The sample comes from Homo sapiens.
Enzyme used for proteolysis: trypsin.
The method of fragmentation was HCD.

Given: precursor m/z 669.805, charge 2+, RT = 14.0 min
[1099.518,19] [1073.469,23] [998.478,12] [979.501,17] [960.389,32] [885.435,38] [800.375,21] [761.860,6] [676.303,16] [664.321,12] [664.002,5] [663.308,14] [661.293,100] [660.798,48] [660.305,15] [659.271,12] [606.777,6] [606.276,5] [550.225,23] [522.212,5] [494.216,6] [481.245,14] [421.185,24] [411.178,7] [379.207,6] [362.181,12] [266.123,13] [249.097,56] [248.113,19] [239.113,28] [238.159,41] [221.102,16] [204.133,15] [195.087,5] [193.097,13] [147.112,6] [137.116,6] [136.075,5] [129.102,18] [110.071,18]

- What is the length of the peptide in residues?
  Its length is 11 residues.

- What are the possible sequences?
  QHIC[+57.0215]HIQ[+0.9840]GC[+57.0215]GK [strong, 85%]; alternatively QHIC[+57.0215]HIEGC[+57.0215]GK [very weak, 15%]
The evidence is split between these peptides.

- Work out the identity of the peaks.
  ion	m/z
immonium H	110.071
y1-H2O	129.102
y1	147.112
y2	204.133
b2-H2O	248.113
b2-NH3	249.097
b2	266.123
b3-NH3	362.181
b3	379.207
internal HIC[+57.0215]	411.178
y4	421.185
b4-NH3	522.212
y5	550.225
b5-NH3	659.271
prec-H2O++	660.798
prec-NH3++	661.293
y6	663.308
b5	676.303
y7	800.375
y8	960.389
y9	1073.469

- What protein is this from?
  Transcription factor Sp1 (SP1, P08047), residues 625 to 635.

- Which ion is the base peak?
  What appears at m/z 661.293 is prec-NH3++, namely the whole peptide after loss of ammonia.

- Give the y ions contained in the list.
  y1, y2, y4, y5, y6, y7, y8 and y9.